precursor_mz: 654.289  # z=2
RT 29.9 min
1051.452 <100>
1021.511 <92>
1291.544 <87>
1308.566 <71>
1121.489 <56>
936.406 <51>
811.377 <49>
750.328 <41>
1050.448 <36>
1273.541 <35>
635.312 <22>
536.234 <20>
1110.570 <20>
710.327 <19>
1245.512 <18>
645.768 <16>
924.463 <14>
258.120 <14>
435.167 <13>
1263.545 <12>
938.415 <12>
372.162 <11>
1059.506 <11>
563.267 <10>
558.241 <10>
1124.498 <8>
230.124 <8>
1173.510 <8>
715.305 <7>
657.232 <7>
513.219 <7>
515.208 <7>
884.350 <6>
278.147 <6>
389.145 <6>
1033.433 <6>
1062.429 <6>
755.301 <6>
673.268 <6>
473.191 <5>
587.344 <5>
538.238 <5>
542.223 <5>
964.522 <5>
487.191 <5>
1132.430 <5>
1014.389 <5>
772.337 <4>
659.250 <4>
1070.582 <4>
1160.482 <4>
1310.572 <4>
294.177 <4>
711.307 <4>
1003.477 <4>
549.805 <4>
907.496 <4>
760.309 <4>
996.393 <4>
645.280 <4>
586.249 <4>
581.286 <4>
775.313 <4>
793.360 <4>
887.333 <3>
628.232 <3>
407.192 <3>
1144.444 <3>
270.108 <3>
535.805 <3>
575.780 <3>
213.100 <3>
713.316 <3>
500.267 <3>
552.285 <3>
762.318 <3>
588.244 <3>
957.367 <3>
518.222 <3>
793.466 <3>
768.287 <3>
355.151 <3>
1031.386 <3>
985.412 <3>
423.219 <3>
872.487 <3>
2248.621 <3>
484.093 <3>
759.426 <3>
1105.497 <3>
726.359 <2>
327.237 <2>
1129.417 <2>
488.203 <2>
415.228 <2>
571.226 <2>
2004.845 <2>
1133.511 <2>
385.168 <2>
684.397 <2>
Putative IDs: {"WANWDVEEMK": "99%"}
Chemical formula: C59H82N14O18S | Protein's organism: Periconia digitata | Cleavage: one end was not made by the enzyme | Order not shown by the fragments: E8-K10
Peaks accounted for:
230.12: a2
258.12: b2
372.16: b3
407.19: y3
487.19: internal ANWD
518.22: y4-H2O
536.23: y4
558.24: b4
645.28: parent-H2O++
645.77: parent-NH3++
673.27: b5
750.33: y6
755.30: b6-NH3
772.34: b6
884.35: b7-NH3
936.41: y7
1050.45: y8
1121.49: y9

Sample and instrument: The specimen is from Periconia digitata. The sample: strain: Y3 (CNCM I-4278); material: mycelium. Proteins were digested with trypsin. Mass spectrometer: timsTOF Pro.